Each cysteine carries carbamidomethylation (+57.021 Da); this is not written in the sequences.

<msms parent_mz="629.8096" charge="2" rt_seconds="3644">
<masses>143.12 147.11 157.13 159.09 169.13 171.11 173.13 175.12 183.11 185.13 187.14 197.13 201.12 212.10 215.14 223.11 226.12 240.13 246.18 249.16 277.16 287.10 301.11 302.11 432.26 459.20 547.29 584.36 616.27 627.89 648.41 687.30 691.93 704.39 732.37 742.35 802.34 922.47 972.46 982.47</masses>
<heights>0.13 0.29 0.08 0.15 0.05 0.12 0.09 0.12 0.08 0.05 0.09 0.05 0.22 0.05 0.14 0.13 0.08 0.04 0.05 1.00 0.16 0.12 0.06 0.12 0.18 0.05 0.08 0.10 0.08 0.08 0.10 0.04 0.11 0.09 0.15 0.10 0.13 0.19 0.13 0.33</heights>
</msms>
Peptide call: YISYGQDWVK
Assignment confidence: firm, 99%
Molecular formula: C60H83N13O17; Mass error: +1.3 ppm; Share of listed intensity explained: 53%; Bonds covered: 6 of 9; Protein's organism: Equus caballus; Termini: one end was not made by the enzyme; Stretches of unproven order: Y1-I2, S3-Y4, G5-Q6
Interpreted peaks: y1+ at 147.11 | imm(W) at 159.09 | IS-CO internal at 173.13 | IS-H2O internal at 183.11 | IS internal at 201.12 | y2+ at 246.18 | a2+ at 249.16 | b2+ at 277.16 | DW internal at 302.11 | y3+ at 432.26 | y4+ at 547.29 | y6+ at 732.37 | y8+ at 982.47

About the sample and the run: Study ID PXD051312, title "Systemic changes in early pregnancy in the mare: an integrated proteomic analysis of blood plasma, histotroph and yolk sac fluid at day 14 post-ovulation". Sample: Equus caballus. The digest was prepared with trypsin. The data were collected using HCD fragmentation.